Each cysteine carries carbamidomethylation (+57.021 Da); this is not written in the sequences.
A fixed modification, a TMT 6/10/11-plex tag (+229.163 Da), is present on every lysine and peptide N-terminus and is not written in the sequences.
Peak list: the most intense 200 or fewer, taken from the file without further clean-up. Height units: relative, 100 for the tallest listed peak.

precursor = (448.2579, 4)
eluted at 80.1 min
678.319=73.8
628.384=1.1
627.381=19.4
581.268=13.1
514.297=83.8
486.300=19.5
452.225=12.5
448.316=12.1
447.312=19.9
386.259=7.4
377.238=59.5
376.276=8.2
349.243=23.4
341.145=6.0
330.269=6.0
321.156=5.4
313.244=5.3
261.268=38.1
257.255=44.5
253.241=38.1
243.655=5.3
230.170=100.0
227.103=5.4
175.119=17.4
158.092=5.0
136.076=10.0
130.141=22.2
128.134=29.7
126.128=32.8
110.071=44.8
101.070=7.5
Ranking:
* FHLQKPENYR | 99%
Molecular formula: C77[13C]8H130N20[15N]2O20 | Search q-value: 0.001 | Protein match: Uncharacterized protein (MGAL_10B086313, A0A8B6H7L9) | Protein positions: 215-224 | Taxon: Mytilus galloprovincialis | Neutral mass: 1789.002 Da
Explained peaks: 101.070: Imm-Q; 110.071: Imm-H; 126.128: tag reporter; 128.134: tag reporter; 130.141: tag reporter; 136.076: Imm-Y; 158.092: y1-NH3; 175.119: y1; 227.103: int. PE; 230.170: tag ion; 321.156: y2-NH3; 341.145: int. PEN; 349.243: a1; 377.238: b1; 452.225: y3; 486.300: a2; 514.297: b2; 581.268: y4; 627.381: b3; 628.384: b3 M+1; 678.319: y5

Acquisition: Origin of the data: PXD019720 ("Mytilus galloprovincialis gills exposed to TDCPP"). The sample comes from Mytilus galloprovincialis. Conditions of this sample: run type: fraction series; material: gills; mixed conditions: control, solvent control (acetone) and TDCPP 10 µg/L at 7 and 28 days; extract: high pH reversed-phase peptide fraction; fraction: fraction 7. The digesting enzyme was trypsin. MS/MS acquired on LTQ Orbitrap Elite.